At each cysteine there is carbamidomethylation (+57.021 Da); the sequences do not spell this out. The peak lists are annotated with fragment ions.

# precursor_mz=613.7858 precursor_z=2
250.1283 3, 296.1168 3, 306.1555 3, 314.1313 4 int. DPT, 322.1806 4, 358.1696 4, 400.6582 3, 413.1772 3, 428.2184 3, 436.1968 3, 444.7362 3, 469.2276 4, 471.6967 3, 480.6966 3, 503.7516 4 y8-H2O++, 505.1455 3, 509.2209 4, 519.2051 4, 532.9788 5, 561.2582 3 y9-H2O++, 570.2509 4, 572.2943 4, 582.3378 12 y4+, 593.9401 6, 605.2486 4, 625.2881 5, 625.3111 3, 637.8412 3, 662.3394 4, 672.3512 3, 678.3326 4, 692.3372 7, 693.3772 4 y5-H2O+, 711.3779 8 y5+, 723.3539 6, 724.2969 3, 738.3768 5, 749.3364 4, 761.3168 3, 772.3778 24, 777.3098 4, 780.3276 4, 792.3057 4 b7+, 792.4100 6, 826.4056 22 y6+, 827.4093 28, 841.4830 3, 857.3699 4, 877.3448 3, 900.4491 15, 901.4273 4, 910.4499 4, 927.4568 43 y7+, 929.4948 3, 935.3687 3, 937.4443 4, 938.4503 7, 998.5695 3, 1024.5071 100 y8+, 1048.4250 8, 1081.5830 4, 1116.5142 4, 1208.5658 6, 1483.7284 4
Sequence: SDPTDEFFLR
Probability: 0.99
Molecular formula: C55H79N13O19
Calculated mass: 1225.5615 Da
Error: -3.6 ppm
Intensity explained: 43%
Cleavages seen: 6 of 9
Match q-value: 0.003
Protein match: Collagen alpha-3(VI) chain (Col6a3, E9PWQ3)
Organism: Mus musculus
Neutral mass: 1225.557 Da
Cleavage: one end was not made by the enzyme
Order taken from the database: S1-D2, F8-R10

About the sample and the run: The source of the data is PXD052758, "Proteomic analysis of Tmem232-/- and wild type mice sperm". The analysed material came from Mus musculus. Experimental condition: material: sperm from caudal epididymis; time: 8 weeks old; multiplexed genotypes: Tmem232 knockout and wild type. Peptides were generated by digestion with trypsin. The measurements were made on timsTOF Pro. Multiply charged fragments may be listed at their singly charged m/z, since the data were charge-deconvoluted.